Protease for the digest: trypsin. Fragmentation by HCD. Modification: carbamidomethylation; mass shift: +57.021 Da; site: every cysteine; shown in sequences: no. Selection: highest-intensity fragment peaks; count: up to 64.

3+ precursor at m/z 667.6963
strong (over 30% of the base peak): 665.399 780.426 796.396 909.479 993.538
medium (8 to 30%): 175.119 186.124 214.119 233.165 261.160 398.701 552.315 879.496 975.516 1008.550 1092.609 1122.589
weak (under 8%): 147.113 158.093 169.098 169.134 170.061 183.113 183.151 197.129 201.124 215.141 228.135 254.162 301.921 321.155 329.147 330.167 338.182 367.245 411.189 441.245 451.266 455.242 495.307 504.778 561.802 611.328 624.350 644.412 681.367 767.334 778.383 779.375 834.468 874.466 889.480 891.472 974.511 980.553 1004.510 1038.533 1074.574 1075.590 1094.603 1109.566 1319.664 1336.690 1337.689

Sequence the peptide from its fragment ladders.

A neutral mass of 2000.067 Da follows from the precursor at m/z 667.6963 with charge 3+.

y ions: C-terminus first, starting mass water plus a proton (19.018):
y1 175.119: +156.101 = R
y2 338.182: +163.063 = Y
y3 451.266: +113.084 = L/I
y4 552.315: +101.049 = T
y5 665.399: +113.084 = L/I
y6 780.426: +115.027 = D
y7 879.496: +99.070 = V
y8 993.538: +114.042 = N
y9 1092.609: +99.071 = V
Gap from the last y ion to MH+: 908.47 = a gap, left open

b series, N-terminal residue first, counted from a proton (1.007):
b2 254.162: +253.155 = a gap (could be P + R, in either order)
b3 367.245: +113.083 = L/I
b4 495.307: +128.062 = Q
b5 624.350: +129.043 = E
b6 681.367: +57.017 = G
b7 796.396: +115.029 = D
b8 909.479: +113.083 = L/I
b9 1008.550: +99.071 = V
b10 1122.589: +114.039 = N
b12 1336.690: +214.101 = a gap (could be D + V, in either order)

Partial sequence: [gap 253.155]LQEGDLVNVDLTLYR. Each L may be isoleucine.

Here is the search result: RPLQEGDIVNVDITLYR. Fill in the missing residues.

- RP: calculated 253.154, observed 253.155
Peptide mass: 2000.069 Da (calculated).

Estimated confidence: high, 99%
Peak annotations:
175.119	y1+
338.182	y2+
451.266	y3+
552.315	y4+
665.399	y5+
780.426	y6+
879.496	y7+
993.538	y8+
1092.609	y9+
874.466	y15++
254.162	b2+
367.245	b3+
495.307	b4+
624.350	b5+
681.367	b6+
796.396	b7+
398.701	b7++
909.479	b8+
455.242	b8++
1008.550	b9+
504.778	b9++
1122.589	b10+
561.802	b10++
611.328	b11++
1336.690	b12+
158.093	y1-NH3+
321.155	y2-NH3+
975.516	y8-H2O+
1075.590	y9-NH3+
778.383	b7-H2O+
779.375	b7-NH3+
891.472	b8-H2O+
1319.664	b12-NH3+
980.553	a9+
1094.603	a10+
186.124	internal-VN-CO
197.129	internal-IT-H2O
214.119	internal-VN
215.141	internal-IT
329.147	internal-NVD
330.167	internal-DIT
1337.689	b12+ isotope